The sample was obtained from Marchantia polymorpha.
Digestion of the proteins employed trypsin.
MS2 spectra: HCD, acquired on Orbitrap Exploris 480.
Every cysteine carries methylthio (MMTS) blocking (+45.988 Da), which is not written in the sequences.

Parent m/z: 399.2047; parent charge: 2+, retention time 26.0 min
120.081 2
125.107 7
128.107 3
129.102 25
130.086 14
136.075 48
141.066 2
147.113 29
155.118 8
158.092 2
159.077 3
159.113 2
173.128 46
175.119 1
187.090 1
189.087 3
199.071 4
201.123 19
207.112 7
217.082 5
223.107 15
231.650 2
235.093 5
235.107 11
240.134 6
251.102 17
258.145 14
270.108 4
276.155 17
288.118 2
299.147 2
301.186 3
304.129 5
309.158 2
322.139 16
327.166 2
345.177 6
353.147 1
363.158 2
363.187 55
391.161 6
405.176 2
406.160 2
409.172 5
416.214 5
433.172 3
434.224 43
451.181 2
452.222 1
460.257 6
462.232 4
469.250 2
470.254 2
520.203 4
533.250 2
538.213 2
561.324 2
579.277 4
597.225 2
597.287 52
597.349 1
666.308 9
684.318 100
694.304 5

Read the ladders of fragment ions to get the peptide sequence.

The precursor is at m/z 399.2047, its charge is 2+, and its neutral mass is 796.395 Da.

The y ladder begins at 19.018 (water plus a proton) and is read from the C-terminus:
y1 147.113: +128.095 = K
y2 276.155: +129.042 = E
y3 363.187: +87.032 = S
y4 434.224: +71.037 = A
y5 597.287: +163.063 = Y
y6 684.318: +87.031 = S
Whole peptide (MH+) minus the last y ion: 113.08 = L/I

Answer: the peptide is LSYASEK, with calculated mass 796.397 Da. The ladders do not distinguish L from I.

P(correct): 0.99
Peak annotations:
129.10 → y1-H2O
130.09 → y1-NH3
136.08 → imm. Y
141.07 → int. AS-H2O
147.11 → y1
159.08 → int. AS
173.13 → a2
189.09 → int. SE-CO
199.07 → int. SE-H2O
201.12 → b2
207.11 → int. YA-CO
217.08 → int. SE
223.11 → int. SY-CO
235.11 → int. YA
251.10 → int. SY
258.15 → y2-H2O
270.11 → int. ASE-H2O
276.16 → y2
288.12 → int. ASE
299.15 → y5²⁺
304.13 → int. SYA-H2O
322.14 → int. SYA
345.18 → y3-H2O
363.19 → y3
409.17 → int. SYAS
416.21 → y4-H2O
434.22 → y4
451.18 → int. YASE
579.28 → y5-H2O
597.29 → y5
666.31 → y6-H2O
684.32 → y6